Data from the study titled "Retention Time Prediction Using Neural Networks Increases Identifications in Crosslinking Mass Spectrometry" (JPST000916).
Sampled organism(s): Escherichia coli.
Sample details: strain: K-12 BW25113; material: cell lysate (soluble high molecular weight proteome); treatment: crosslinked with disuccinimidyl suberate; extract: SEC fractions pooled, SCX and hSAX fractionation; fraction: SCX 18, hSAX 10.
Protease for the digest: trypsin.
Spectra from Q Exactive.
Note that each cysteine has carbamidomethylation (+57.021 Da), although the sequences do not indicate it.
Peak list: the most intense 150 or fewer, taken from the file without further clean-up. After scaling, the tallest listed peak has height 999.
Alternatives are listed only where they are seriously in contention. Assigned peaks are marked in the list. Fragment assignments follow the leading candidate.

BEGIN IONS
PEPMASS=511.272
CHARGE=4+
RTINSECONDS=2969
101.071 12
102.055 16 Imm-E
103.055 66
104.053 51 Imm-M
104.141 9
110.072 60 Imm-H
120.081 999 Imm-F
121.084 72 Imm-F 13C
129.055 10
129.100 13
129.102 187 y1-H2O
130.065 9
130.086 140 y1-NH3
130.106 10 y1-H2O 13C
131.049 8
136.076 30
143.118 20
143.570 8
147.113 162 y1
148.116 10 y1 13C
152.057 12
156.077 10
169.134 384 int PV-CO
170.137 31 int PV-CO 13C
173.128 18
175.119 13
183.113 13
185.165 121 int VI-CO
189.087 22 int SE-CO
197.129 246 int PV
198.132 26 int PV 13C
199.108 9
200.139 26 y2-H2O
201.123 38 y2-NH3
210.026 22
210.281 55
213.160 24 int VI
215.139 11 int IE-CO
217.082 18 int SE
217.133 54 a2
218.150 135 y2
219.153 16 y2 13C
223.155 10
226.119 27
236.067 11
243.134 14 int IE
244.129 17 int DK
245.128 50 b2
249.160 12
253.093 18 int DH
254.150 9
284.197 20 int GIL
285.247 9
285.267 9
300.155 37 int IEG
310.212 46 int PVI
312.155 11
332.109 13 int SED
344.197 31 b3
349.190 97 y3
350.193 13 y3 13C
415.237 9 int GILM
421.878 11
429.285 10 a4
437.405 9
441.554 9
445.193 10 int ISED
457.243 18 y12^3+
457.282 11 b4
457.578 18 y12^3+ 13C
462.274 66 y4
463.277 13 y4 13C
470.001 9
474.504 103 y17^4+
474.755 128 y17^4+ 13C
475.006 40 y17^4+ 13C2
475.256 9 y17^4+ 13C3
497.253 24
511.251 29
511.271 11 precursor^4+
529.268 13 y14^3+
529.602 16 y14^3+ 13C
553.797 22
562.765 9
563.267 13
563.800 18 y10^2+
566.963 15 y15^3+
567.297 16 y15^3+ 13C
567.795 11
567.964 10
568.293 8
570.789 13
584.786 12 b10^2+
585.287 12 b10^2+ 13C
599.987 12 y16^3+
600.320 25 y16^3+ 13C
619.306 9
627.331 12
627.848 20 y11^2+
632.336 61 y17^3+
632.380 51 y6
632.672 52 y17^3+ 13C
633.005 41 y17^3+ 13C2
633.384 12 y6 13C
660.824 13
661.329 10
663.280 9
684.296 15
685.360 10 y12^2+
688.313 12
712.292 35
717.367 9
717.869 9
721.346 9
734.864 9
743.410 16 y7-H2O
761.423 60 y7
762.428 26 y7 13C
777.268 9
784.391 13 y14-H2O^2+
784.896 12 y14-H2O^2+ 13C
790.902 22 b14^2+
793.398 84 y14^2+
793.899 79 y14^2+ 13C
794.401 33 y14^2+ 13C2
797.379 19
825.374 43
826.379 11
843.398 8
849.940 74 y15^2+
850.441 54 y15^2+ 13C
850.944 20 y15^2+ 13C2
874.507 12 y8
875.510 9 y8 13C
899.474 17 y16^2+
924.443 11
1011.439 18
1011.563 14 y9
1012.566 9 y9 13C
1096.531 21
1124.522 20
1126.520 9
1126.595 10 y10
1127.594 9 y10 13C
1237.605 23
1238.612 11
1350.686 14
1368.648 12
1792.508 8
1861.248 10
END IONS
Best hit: FPVISEDKDHIEGILMAK (prob. 0.99)
Modified residues: none
Formula: C92H148N22O28S
Intensity explained: 82%
Cleavages seen: 15 of 17
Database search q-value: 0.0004
Protein: Magnesium and cobalt efflux protein CorC (corC, P0AE80)
Protein positions: 103-120